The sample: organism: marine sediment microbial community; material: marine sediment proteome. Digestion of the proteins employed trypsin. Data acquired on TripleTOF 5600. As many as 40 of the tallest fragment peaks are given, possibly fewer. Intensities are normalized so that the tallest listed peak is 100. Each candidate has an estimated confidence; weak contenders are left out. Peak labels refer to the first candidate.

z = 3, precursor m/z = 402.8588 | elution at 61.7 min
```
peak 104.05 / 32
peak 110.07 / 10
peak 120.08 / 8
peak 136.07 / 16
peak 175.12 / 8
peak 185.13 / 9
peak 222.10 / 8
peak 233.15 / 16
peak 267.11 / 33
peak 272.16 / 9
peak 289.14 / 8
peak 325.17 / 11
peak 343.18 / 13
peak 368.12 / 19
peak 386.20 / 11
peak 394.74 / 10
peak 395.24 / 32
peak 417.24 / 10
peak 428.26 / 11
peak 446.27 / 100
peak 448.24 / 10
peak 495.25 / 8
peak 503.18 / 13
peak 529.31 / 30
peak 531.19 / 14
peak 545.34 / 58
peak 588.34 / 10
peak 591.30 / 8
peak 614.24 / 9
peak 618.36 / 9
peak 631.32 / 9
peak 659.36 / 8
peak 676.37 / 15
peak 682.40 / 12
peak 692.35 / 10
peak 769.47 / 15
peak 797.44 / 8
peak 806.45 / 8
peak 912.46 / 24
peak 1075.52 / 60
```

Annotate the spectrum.
446.27 y(4)
545.34 y(5)
682.40 y(6)
797.44 y(7)
912.46 y(8)
1075.52 y(9)
428.26 y(4)-H2O
267.11 a(2)
272.16 int(GTL)
368.12 int(DDH)
104.05 M immonium
110.07 H immonium
136.07 Y immonium

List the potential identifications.
MYDDHVGTLR - almost certain, 99%